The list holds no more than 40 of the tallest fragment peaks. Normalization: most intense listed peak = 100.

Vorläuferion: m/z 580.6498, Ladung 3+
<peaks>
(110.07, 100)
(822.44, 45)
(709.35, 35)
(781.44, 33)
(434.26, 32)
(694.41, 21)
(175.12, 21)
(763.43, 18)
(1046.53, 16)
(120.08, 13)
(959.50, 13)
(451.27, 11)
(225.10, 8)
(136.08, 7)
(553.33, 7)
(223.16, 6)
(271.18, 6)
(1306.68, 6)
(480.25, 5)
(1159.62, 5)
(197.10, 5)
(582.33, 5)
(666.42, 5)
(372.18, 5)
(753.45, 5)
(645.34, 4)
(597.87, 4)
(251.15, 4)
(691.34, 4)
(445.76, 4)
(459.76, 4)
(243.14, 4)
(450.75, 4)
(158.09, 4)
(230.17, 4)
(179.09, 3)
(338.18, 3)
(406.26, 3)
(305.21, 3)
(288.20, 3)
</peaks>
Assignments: 175.12 (y1 +R); 288.20 (y2 +L); 451.27 (y3 +Y); 709.35 (y5 +EE); 822.44 (y6 +L); 959.50 (y7 +H); 480.25 (y7++); 1046.53 (y8 +S); 1159.62 (y9 +L); 1306.68 (y10 +F); 434.26 (b1 +[TMTpro]-E); 694.41 (b3 +FL); 781.44 (b4 +S); 459.76 (b5++ +H); 645.34 (b8++ +LEE); 158.09 (y1-NH3); 271.18 (y2-NH3); 763.43 (b4-H2O); 450.75 (b5-H2O++); 406.26 (a1); 553.33 (a2); 666.42 (a3); 753.45 (a4); 197.10 (internal SH-CO); 223.16 (internal HL-CO); 225.10 (internal SH); 243.14 (internal LE); 251.15 (internal HL); 338.18 (internal LSH); 372.18 (internal LEE); 110.07 (imm. H); 120.08 (imm. F); 136.08 (imm. Y); 305.21 (intact tag)
Interpretation: [TMTpro]-EFLSHLEEYLR (prob. 99%)
PTMs: a TMTpro tag on the N-terminus | Molecular formula: C74[13C]7H123N17[15N]2O23 | Calculated mass: 1738.9215 Da | Precursor error: +3.5 ppm | Matched intensity: 95% | Cleavages seen: 9 of 10 | Observed mass: 1738.928 Da | Residues whose order the peaks leave open: none

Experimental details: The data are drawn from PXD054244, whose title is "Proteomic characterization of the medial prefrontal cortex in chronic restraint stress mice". This one is from Mus musculus. Sample details: material: medial prefrontal cortex. The peptides result from digestion with trypsin. Note that the instrument was Orbitrap Fusion Lumos.